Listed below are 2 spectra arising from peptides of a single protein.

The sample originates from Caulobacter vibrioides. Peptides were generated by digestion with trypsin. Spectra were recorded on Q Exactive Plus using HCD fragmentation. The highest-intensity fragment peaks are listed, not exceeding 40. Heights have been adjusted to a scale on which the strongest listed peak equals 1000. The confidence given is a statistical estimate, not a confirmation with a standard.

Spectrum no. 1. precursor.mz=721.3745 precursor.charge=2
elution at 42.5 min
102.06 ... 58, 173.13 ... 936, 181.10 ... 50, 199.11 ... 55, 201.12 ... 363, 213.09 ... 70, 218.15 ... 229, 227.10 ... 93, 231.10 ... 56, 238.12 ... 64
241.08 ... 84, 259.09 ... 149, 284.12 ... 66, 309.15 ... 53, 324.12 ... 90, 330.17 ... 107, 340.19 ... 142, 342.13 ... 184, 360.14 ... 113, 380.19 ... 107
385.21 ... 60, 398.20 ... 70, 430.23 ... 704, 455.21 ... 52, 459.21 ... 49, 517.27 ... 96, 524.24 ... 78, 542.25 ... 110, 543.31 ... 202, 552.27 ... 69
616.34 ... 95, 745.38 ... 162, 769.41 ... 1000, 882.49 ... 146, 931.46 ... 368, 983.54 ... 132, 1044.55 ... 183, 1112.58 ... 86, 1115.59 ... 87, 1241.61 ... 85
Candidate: SIEETLPELPDAK
ID confidence: 99%
Ion assignments: 102.06 is Imm-E; 173.13 is a2; 199.11 is internal PE-CO; 201.12 is b2; 213.09 is internal PD; 218.15 is y2; 227.10 is internal PE; 231.10 is internal ET; 241.08 is internal EE-H2O; 259.09 is internal EE; 284.12 is internal PDA; 330.17 is b3; 340.19 is internal LPE; 342.13 is internal EET-H2O; 360.14 is internal EET; 385.21 is y7 2+; 430.23 is y4; 455.21 is internal ELPD; 459.21 is b4; 542.25 is b5-H2O; 543.31 is y5; 552.27 is internal PELPD; 769.41 is y7; 882.49 is y8; 983.54 is y9; 1112.58 is y10; 1241.61 is y11

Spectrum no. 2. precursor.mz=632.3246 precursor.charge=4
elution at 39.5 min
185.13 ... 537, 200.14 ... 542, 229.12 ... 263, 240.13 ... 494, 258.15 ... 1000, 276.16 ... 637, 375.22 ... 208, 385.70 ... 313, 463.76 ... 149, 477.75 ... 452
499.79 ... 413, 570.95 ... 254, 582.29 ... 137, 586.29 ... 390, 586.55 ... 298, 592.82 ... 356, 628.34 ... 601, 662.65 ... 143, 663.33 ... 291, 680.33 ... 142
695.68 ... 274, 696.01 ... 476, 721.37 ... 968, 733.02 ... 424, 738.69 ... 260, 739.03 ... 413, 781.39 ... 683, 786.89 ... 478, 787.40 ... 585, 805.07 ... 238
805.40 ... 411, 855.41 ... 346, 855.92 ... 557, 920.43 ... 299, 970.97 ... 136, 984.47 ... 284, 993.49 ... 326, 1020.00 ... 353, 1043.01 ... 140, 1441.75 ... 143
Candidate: IAKEVFEHMWAGEGRPAEIVEK
ID confidence: 99%
Ion assignments: 185.13 is b2; 200.14 is internal AK; 229.12 is internal EV; 258.15 is y2-H2O; 276.16 is y2; 375.22 is y3; 477.75 is b8 2+; 499.79 is y9 2+; 586.29 is y20 4+; 586.55 is y20 4+ M+1; 592.82 is y11 2+; 628.34 is y12 2+; 662.65 is y17 3+; 663.33 is b11-NH3 2+; 680.33 is b18 3+; 695.68 is y18 3+; 696.01 is y18 3+ M+1; 721.37 is y13 2+; 738.69 is y19 3+; 739.03 is y19 3+ M+1; 781.39 is y20 3+; 786.89 is y14 2+; 787.40 is y14 2+ M+1; 805.07 is y21 3+; 805.40 is y21 3+ M+1; 855.41 is y15 2+; 855.92 is y15 2+ M+1; 984.47 is y17-H2O 2+; 993.49 is y17 2+; 1020.00 is b18 2+; 1043.01 is y18 2+; 1441.75 is y13

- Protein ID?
  Aspartyl/glutamyl-tRNA(Asn/Gln) amidotransferase subunit B (gatB, Q9A5L1).

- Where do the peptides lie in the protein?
  SIEETLPELPDAK (312-324), IAKEVFEHMWAGEGRPAEIVEK (409-430).

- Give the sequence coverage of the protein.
  In residues: 35 of 498, or 7%.